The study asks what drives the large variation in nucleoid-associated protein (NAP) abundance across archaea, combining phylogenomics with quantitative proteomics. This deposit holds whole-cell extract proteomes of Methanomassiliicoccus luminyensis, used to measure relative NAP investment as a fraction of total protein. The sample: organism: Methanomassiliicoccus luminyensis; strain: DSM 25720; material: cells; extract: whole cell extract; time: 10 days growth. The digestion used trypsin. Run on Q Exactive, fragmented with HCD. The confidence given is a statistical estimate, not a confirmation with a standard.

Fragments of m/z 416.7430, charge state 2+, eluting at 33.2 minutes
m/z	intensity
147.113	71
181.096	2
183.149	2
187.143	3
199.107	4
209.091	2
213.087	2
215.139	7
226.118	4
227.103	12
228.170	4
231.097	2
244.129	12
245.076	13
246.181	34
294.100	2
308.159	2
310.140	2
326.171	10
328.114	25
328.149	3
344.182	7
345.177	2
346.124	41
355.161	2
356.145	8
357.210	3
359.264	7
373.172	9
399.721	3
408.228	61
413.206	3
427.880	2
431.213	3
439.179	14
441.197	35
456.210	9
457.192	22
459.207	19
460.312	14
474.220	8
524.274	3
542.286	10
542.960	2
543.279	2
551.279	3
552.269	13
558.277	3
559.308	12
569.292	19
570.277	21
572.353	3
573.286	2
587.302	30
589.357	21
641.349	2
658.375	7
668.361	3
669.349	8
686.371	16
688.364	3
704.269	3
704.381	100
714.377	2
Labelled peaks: 147.113 is y1+, 246.181 is y2+, 359.264 is y3+, 460.312 is y4+, 589.357 is y5+, 704.381 is y6+, 244.129 is b2+, 373.172 is b3+, 474.220 is b4+, 587.302 is b5+, 686.371 is b6+, 228.170 is y2-H2O+, 344.182 is y6-NH3++, 226.118 is b2-H2O+, 227.103 is b2-NH3+, 355.161 is b3-H2O+, 356.145 is b3-NH3+, 456.210 is b4-H2O+, 457.192 is b4-NH3+, 569.292 is b5-H2O+, 570.277 is b5-NH3+, 668.361 is b6-H2O+, 669.349 is b6-NH3+, 345.177 is a3+, 559.308 is a5+, 658.375 is a6+, 408.228 is precursor-NH3++, 187.143 is int TL-CO, 213.087 is int ET-H2O, 215.139 is int TL, 231.097 is int ET, 245.076 is int DE, 328.114 is int DET-H2O, 346.124 is int DET, 459.207 is int DETL
Candidate: KDETLVK [99%]
Modifications: none; Formula: C36H65N9O13; Calculated monoisotopic mass: 831.4702 Da; Precursor mass error: +1.5 ppm; Share of listed intensity explained: 82%; Bond coverage: 6 of 6; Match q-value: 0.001; From protein: Transcriptional regulator, TrmB (MMINT_05580, R9T5S4)